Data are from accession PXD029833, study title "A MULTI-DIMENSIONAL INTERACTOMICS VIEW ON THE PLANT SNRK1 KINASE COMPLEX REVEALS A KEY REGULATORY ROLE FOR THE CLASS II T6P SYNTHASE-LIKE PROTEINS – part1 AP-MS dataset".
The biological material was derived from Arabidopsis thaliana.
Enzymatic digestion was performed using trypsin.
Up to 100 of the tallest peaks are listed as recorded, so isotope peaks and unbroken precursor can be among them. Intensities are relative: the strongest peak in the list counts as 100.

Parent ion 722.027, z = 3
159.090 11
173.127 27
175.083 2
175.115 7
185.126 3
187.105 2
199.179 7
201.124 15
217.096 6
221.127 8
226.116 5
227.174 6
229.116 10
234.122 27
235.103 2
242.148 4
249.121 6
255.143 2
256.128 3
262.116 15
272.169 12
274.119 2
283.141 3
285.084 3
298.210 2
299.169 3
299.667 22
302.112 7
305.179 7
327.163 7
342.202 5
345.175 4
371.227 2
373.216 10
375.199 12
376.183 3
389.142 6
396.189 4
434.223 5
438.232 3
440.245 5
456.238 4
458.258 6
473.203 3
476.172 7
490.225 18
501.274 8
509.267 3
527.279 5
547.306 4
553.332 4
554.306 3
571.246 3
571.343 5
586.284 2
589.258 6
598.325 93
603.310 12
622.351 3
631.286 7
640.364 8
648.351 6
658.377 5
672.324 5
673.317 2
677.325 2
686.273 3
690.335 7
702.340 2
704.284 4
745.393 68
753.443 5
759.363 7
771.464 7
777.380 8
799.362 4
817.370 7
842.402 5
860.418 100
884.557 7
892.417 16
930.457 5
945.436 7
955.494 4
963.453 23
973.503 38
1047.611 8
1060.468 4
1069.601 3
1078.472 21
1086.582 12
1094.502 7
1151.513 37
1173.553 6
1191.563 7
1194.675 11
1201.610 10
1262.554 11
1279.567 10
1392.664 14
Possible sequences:
1. NFLDLSSWDLLDFPQTPR: near certain, 99%
Mods: none
Share of listed intensity explained: 68%
Bond coverage: 15 of 17
Observed mass: 2163.059 Da
Cleavage: one end was not made by the enzyme
Order taken from the database: N1-F2, S7-W8
Fragment ions: imm. W (159.090), int. LS-CO (173.127), y(1) (175.115), int. LL-CO (199.179), int. LS (201.124), int. PQ (226.116), int. LL (227.174), int. LD (229.116), a(2) (234.122), y(2)-NH3 (255.143), b(2) (262.116), y(2) (272.169), y(5) 2+ (299.667), int. WD (302.112), int. PQT (327.163), y(3) (373.216), b(3) (375.199), int. FLD (376.183), int. SWD (389.142), b(4)-NH3 (473.203), int. SSWD (476.172), b(4) (490.225), y(4) (501.274), b(5)-NH3 (586.284), y(5) (598.325), b(5) (603.310), b(6)-H2O (672.324), b(6)-NH3 (673.317), b(6) (690.335), y(6) (745.393), b(7)-H2O (759.363), y(7)-H2O (842.402), y(7) (860.418), b(8)-H2O (945.436), y(8)-H2O (955.494), b(8) (963.453), y(8) (973.503), b(9)-H2O (1060.468), b(9) (1078.472), y(9) (1086.582), b(10)-H2O (1173.553), b(10) (1191.563), y(10) (1201.610)